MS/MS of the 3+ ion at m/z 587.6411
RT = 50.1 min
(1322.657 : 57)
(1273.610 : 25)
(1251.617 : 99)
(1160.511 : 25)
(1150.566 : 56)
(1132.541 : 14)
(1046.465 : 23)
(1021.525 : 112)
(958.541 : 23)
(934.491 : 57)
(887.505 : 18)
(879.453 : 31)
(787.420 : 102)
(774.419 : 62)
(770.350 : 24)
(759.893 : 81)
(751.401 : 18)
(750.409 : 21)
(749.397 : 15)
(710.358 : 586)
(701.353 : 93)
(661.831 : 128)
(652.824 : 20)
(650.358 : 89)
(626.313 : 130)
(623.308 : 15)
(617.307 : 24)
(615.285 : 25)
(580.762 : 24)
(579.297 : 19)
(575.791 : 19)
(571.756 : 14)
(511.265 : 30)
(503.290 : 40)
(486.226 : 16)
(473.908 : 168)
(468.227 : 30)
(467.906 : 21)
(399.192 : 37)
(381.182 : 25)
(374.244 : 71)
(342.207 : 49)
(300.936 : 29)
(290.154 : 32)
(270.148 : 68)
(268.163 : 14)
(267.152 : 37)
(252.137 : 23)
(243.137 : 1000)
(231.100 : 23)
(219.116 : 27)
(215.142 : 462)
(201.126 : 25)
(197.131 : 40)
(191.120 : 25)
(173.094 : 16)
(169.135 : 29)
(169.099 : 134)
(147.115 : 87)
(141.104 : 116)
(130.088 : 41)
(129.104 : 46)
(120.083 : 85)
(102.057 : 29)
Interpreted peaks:
* 147.12 = y1 +K
* 374.24 = y4 +GGI
* 503.29 = y5 +E
* 650.36 = y6 +F
* 787.42 = y7 +H
* 934.49 = y8 +F
* 1021.53 = y9 +S
* 511.27 = y9²⁺
* 1150.57 = y10 +E
* 575.79 = y10²⁺
* 1251.62 = y11 +T
* 626.31 = y11²⁺
* 1322.66 = y12 +A
* 661.83 = y12²⁺
* 710.36 = y13²⁺ +P
* 473.91 = y13³⁺
* 759.89 = y14²⁺ +V
* 243.14 = b2 +LE
* 342.21 = b3 +V
* 129.10 = y1-H2O
* 130.09 = y1-NH3
* 617.31 = y11-H2O²⁺
* 652.82 = y12-H2O²⁺
* 701.35 = y13-H2O²⁺
* 215.14 = a2
* 141.10 = internal-PA-CO
* 169.10 = internal-PA
* 169.14 = internal-VP-CO
* 173.09 = internal-AT
* 197.13 = internal-VP
* 231.10 = internal-TE
* 252.14 = internal-PAT-H2O
* 270.15 = internal-PAT
* 399.19 = internal-PATE
* 486.23 = internal-PATES
* 102.06 = imm(E)
* 120.08 = imm(F)
Ranking:
  LEVPATESFHFEGGIK	99%
PTMs: none; Formula: C81H121N19O25; Precursor mass error: +13.3 ppm; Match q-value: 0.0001; Protein: DNA gyrase subunit B (gyrB, A0ABM9V4C7); Neutral mass: 1759.901 Da; Residues the ladder does not order: L1-E2, G13-I15

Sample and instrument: Recorded for this sample: material: bacterial cells; medium: meat simulation medium; time: exponential growth phase. Proteins were digested with trypsin. Run on Q Exactive HF-X, fragmented with HCD.